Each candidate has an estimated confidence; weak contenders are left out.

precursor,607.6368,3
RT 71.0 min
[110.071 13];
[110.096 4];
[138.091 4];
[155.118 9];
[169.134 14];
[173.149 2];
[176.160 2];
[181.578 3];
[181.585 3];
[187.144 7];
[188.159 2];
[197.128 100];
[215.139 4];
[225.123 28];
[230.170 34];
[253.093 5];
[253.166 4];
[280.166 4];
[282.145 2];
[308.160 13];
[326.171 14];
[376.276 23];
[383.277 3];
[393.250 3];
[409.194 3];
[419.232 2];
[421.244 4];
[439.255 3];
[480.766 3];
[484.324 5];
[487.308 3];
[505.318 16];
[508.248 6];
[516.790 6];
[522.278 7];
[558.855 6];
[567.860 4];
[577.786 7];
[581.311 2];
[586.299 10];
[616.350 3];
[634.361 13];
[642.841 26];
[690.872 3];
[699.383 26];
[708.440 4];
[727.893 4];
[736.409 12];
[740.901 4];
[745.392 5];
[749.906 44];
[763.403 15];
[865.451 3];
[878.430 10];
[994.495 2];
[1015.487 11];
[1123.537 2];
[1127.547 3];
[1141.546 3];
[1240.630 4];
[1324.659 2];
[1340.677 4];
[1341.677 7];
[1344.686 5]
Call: (ac)-S(ph)LTLIRHDEEEK(tmt)
P(correct): 80%
Other contenders: (ac)-SLT(ph)LIRHDEEEK(tmt) - 15%
The peaks do not settle the modification site.
Species: Plasmodium falciparum | Observed mass: 1819.889 Da
Peak annotations (first sequence): Imm-H (110.07), LT-CO internal (187.14), LT-H2O internal (197.13), LT internal (215.14), b2-H3PO4 (225.12), whole tag (230.17), HD internal (253.09), y2++ (253.17), b3-H3PO4 (326.17), y1 (376.28), LIR internal (383.28), RHD internal (409.19), b4-H3PO4 (439.26), b8-H3PO4++ (480.77), TLIR internal (484.32), y2-H2O (487.31), y2 (505.32), y6++ (508.25), IRHD internal (522.28), y7-NH3++ (577.79), y7++ (586.30), y3-H2O (616.35), y3 (634.36), y8++ (642.84), y9-NH3++ (690.87), y9++ (699.38), b6-H3PO4 (708.44), y10-H2O++ (740.90), y4-H2O (745.39), y10++ (749.91), y4 (763.40), y5 (878.43), y6 (1015.49)

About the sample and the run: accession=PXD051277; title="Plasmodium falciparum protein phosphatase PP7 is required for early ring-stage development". This one is from Plasmodium falciparum 3D7. Sample conditions: strain: 3D7 DiCre PP7-HA:loxP; material: schizonts (saponin-lysed parasite pellet); medium: RPMI 1640 with Albumax II in human erythrocytes; extract: SMOAC phosphopeptide enrichment, basic reversed-phase fractionation; tmt channels: vehicle (DMSO) vs rapamycin-induced PP7 disruption, 5 each; fraction: fraction 4. Cleavage enzyme: trypsin. Note that the data were acquired on Orbitrap Eclipse with HCD fragmentation.